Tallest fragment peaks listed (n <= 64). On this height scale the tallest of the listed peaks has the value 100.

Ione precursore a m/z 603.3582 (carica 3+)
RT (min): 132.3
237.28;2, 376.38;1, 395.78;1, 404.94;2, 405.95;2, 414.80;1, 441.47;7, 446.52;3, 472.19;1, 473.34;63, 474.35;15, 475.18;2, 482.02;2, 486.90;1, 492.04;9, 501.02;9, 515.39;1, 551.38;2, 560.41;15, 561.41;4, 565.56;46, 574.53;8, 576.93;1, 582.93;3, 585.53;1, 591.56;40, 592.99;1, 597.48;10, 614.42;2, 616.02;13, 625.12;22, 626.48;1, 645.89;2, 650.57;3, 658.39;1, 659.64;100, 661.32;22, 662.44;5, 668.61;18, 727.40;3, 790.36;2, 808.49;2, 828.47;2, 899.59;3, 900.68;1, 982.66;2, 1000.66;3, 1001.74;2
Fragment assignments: 473.34 y2 +PK(+229.16), 237.28 y2²⁺, 560.41 y3 +S, 661.32 y4 +T, 808.49 y5 +F, 614.42 b4, 727.40 b5 +L, 899.59 b7 +TA, 1000.66 b8 +T, 501.02 b8²⁺, 574.53 b9²⁺ +F, 625.12 b10²⁺ +T, 668.61 b11²⁺ +S, 446.52 y6-H2O²⁺, 405.95 b6-H2O²⁺, 441.47 b7-H2O²⁺, 982.66 b8-H2O, 492.04 b8-H2O²⁺, 565.56 b9-H2O²⁺, 616.02 b10-H2O²⁺, 659.64 b11-H2O²⁺, 597.48 precursor-H2O³⁺, 474.35 y2+i, 561.41 y3+i, 662.44 y4+i, 900.68 b7+i, 1001.74 b8+i
Best candidate: (+229.16)-IGDVLTATFTSPK(+229.16)
Confidence: confident, 99%
Could also be: -
PTMs: a TMT 6/10/11-plex tag on the N-terminus and a TMT 6/10/11-plex tag on K13 | Monoisotopic mass: 1807.0497 Da | Intensity explained: 85% | Bonds covered: 7 of 12 | Species: Paratrimastix pyriformis | Precursor neutral mass: 1807.053 Da

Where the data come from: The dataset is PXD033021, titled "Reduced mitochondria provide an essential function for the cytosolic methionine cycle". The sample material stems from Paratrimastix pyriformis. Experimental condition: material: cells; tmt channels: differential centrifugation subcellular fractions (LOPIT). The peptides result from digestion with trypsin. Note that the data were acquired on Orbitrap Fusion with CID fragmentation. Expect fragment mass errors of up to 0.5 m/z.